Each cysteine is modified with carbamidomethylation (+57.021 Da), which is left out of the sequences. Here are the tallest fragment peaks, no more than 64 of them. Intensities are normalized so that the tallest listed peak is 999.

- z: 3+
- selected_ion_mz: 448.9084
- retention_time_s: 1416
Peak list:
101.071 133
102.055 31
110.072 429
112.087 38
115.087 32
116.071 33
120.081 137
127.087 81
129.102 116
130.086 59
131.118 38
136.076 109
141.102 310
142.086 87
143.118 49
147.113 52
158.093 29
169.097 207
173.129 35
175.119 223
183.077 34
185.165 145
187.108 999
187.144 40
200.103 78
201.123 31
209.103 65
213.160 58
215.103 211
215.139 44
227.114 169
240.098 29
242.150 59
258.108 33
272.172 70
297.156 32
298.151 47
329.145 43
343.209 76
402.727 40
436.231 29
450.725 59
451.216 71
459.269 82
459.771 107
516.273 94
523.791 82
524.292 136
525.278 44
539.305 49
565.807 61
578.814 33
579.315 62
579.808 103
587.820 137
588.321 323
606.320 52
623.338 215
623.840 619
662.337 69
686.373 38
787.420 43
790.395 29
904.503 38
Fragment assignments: 227.114 is y2 +HA | 298.151 is y3 +A | 525.278 is y5 +NI | 662.337 is y6 +H | 790.395 is y7 +Q | 516.273 is y9++ +LQ | 565.807 is y10++ +V | 215.103 is b2 +DV | 209.103 is y2-H2O | 451.216 is y8-NH3++ | 187.108 is a2 | 436.231 is int(HNIA) | 101.071 is imm(Q) | 110.072 is imm(H)
Proposed peptide: DVVLQQHNIAHA
Probability correct: 0.95
Modifications: none
Formula: C58H93N19O18
Explained intensity: 34%
Backbone bonds with an ion: 7 of 11
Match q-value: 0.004
Observed mass: 1343.703 Da

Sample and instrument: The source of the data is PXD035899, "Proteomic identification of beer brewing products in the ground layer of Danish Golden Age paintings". Palaeoproteomic analysis of the ground layer of canvas paintings from the Danish Golden Age, to identify the protein-based materials used. Samples from ten paintings were digested and measured by LC-MS/MS alongside laboratory blanks, and the data were also processed with a metabolomics workflow. The sample: material: painting ground layer (canvas). The sample was digested using trypsin. Fragmentation was carried out by HCD, with Q Exactive HF as the instrument.